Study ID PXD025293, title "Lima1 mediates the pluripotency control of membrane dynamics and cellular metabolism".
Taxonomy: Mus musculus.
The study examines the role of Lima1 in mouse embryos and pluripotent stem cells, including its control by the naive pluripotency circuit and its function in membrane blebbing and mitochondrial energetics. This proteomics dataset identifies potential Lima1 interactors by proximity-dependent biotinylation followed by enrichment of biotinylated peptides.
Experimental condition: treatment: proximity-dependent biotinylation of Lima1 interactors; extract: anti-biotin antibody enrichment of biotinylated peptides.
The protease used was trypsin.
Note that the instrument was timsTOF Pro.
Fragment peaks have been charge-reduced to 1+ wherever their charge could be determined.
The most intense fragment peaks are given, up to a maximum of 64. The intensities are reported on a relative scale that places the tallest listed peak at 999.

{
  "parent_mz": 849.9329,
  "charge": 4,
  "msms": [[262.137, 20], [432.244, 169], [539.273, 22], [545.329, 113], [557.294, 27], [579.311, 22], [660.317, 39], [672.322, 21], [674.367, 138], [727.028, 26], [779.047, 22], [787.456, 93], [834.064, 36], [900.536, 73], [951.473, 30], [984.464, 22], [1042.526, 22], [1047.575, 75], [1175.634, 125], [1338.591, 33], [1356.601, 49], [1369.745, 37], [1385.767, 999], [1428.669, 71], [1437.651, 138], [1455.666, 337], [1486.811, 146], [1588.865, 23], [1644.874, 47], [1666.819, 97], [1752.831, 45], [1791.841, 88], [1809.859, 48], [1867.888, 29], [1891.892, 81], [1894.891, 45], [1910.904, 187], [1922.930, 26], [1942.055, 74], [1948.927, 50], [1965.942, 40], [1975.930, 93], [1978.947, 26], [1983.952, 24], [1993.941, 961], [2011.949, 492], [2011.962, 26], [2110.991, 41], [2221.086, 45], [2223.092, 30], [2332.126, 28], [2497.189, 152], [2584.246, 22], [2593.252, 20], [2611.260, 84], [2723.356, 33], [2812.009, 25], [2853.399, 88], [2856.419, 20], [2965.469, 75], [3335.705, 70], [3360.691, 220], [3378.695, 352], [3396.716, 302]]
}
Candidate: LIHQSYHGAM[Oxidation]DSVPLSGTTPLQM[Oxidation]LLEIGLDK
Match probability: 0.90
Runners-up: none in contention
PTMs: oxidation on M10 and oxidation on M23
Molecular formula: C149H242N38O48S2
Theoretical neutral mass: 3395.7105 Da
Precursor mass error: -2.4 ppm
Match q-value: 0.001
From protein: Protein zwilch homolog (Zwilch, Q8R060)
Species: Mus musculus
Fragment assignments:
- y2+, 262.137
- y4+, 432.244
- y5+, 545.329
- internal PLSGTT, 557.294
- y10-H2O++, 579.311
- y6+, 674.367
- y7+, 787.456
- y8+, 900.536
- b26+++, 951.473
- y9+, 1047.575
- y10+, 1175.634
- b12-H2O+, 1338.591
- b12+, 1356.601
- y12+, 1385.767
- b13-H2O+, 1437.651
- b13+, 1455.666
- y13+, 1486.811
- y15+, 1644.874
- b16+, 1752.831
- b17-H2O+, 1791.841
- b17+, 1809.859
- b18+, 1910.904
- y18+, 1942.055
- a19+, 1983.952
- b19-H2O+, 1993.941
- b19+, 2011.949
- b22-H2O+, 2332.126
- b23+, 2497.189
- b24-NH3+, 2593.252
- b25+, 2723.356
- b27+, 2965.469
- precursor+, 3396.716